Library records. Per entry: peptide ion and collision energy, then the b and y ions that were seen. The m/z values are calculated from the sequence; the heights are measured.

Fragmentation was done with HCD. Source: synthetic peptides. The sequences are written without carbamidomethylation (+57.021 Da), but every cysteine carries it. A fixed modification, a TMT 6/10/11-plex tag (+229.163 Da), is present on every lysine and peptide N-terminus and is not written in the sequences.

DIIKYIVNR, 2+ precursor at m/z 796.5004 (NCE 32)
```
175.119,29 [y1+]
345.197,20 [b1+]
458.281,10 [b2+]
501.314,5 [y4+]
546.347,6 [b5++]
571.365,12 [b3+]
602.889,10 [b6++]
624.406,100 [y8++]
652.423,13 [b7++]
664.378,9 [y5+]
709.445,15 [b8++]
928.623,11 [b4+]
1021.636,17 [y6+]
1091.687,10 [b5+]
1134.720,16 [y7+]
1204.771,8 [b6+]
1247.804,21 [y8+]
1303.839,9 [b7+]
1417.882,30 [b8+]
```

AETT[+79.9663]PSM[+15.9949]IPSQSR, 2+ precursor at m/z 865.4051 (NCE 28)
```
175.119,7 [y1+]
262.151,4 [y2+]
301.207,13 [b1+]
430.250,19 [b2+]
531.298,9 [b3+]
574.294,34 [y5+]
687.378,10 [y6+]
712.312,17 [b4+]
834.414,4 [y7+]
1018.499,100 [y9+]
1043.432,4 [b7+]
1156.516,12 [b8+]
```

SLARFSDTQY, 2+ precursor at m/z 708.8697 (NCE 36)
```
182.081,6 [y1+]
310.140,2 [y2+]
317.202,9 [b1+]
402.750,1 [b5++]
430.286,12 [b2+]
446.266,3 [b6++]
501.323,13 [b3+]
503.780,100 [b7++]
554.303,9 [b8++]
618.333,22 [b9++]
657.424,1 [b4+]
891.525,2 [b6+]
916.416,3 [y7+]
987.453,6 [y8+]
1006.552,13 [b7+]
1100.537,9 [y9+]
1107.600,3 [b8+]
1235.658,2 [b9+]
```

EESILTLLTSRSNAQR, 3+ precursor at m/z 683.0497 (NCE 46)
```
175.119,69 [y1+]
303.178,4 [y2+]
359.213,22 [b1+]
374.215,6 [y3+]
409.715,3 [y7++]
488.258,33 [y4+]
575.287,100 [b3+]
623.847,3 [y11++]
688.371,84 [b4+]
780.446,8 [y14++]
801.456,40 [b5+]
837.467,4 [b13++]
844.968,5 [y15++]
937.015,3 [b15++]
```

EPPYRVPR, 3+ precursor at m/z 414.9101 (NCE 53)
```
175.119,42 [y1+]
272.172,28 [y2+]
359.213,100 [b1+]
371.240,9 [y3+]
394.232,5 [y6++]
436.745,1 [b5++]
442.759,3 [y7++]
456.266,29 [b2+]
553.318,1 [b3+]
```

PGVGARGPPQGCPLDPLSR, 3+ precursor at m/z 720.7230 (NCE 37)
```
175.119,9 [y1+]
262.151,1 [y2+]
384.244,8 [b2+]
472.288,100 [y4+]
483.313,3 [b3+]
540.334,1 [b4+]
573.833,2 [b10++]
602.343,2 [b11++]
611.371,2 [b5+]
682.359,10 [b12++]
767.473,1 [b6+]
787.427,2 [b14++]
797.452,4 [y7+]
824.494,1 [b7+]
839.428,1 [y16++]
844.941,67 [b15++]
917.473,1 [y18++]
957.482,1 [y8+]
993.525,2 [b18++]
1014.504,2 [y9+]
1239.615,1 [y11+]
1393.689,1 [y13+]
```

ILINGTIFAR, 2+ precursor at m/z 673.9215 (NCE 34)
```
175.119,58 [y1+]
246.156,8 [y2+]
343.254,100 [b1+]
393.224,8 [y3+]
456.338,59 [b2+]
506.309,4 [y4+]
569.422,32 [b3+]
607.356,3 [y5+]
664.378,17 [y6+]
683.465,17 [b4+]
740.487,8 [b5+]
778.421,44 [y7+]
841.534,40 [b6+]
891.505,37 [y8+]
954.619,32 [b7+]
1004.589,94 [y9+]
1101.687,17 [b8+]
1172.724,16 [b9+]
```

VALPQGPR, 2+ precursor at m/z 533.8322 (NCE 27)
```
175.119,34 [y1+]
272.172,16 [y2+]
329.193,10 [y3+]
329.239,85 [b1+]
400.276,33 [b2+]
513.360,100 [b3+]
554.305,50 [y5+]
667.389,11 [y6+]
738.426,80 [y7+]
795.493,31 [b6+]
892.545,6 [b7+]
```

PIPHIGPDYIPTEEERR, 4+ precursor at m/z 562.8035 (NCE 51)
```
166.114,2 [y2++]
175.119,29 [y1+]
230.635,2 [y3++]
295.156,1 [y4++]
327.223,4 [b1+]
331.220,3 [y2+]
337.713,7 [b4++]
422.766,1 [b6++]
440.307,100 [b2+]
458.728,5 [y7++]
460.263,1 [y3+]
528.806,1 [b8++]
537.360,4 [b3+]
674.419,5 [b4+]
856.424,3 [y14++]
916.448,2 [y7+]
```

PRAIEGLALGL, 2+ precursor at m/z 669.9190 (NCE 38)
```
132.102,8 [y1+]
189.123,20 [y2+]
302.207,5 [y3+]
398.748,11 [b5++]
427.258,20 [b6++]
483.800,59 [b7++]
519.319,100 [b8++]
554.361,2 [b3+]
575.861,21 [b9++]
604.372,15 [b10++]
667.445,1 [b4+]
796.488,4 [b5+]
853.509,7 [b6+]
966.593,9 [b7+]
1037.630,20 [b8+]
1150.715,2 [b9+]
1207.736,2 [b10+]
```

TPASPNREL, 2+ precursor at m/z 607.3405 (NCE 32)
```
132.102,1 [y1+]
261.145,2 [y2+]
331.218,100 [b1+]
442.235,5 [y8++]
477.272,24 [b7++]
499.308,11 [b3+]
541.793,21 [b8++]
586.340,44 [b4+]
628.341,6 [y5+]
715.373,6 [y6+]
786.410,4 [y7+]
797.435,5 [b6+]
883.463,94 [y8+]
```

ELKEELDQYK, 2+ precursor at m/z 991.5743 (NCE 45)
```
359.213,100 [b1+]
376.276,60 [y1+]
472.297,37 [b2+]
539.339,28 [y2+]
544.324,4 [b5++]
658.379,10 [b7++]
667.398,30 [y3+]
782.425,9 [y4+]
829.555,34 [b3+]
895.509,10 [y5+]
958.597,27 [b4+]
1024.551,8 [y6+]
1087.640,30 [b5+]
1153.594,6 [y7+]
1200.724,7 [b6+]
1315.751,35 [b7+]
```

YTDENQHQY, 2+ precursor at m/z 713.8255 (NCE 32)
```
182.081,1 [y1+]
310.140,7 [y2+]
393.234,6 [b1+]
447.199,16 [y3+]
494.281,4 [b2+]
559.259,39 [b7++]
609.308,39 [b3+]
623.289,53 [b8++]
689.300,2 [y5+]
738.351,19 [b4+]
818.343,3 [y6+]
852.394,32 [b5+]
980.452,100 [b6+]
1034.417,2 [y8+]
1117.511,19 [b7+]
```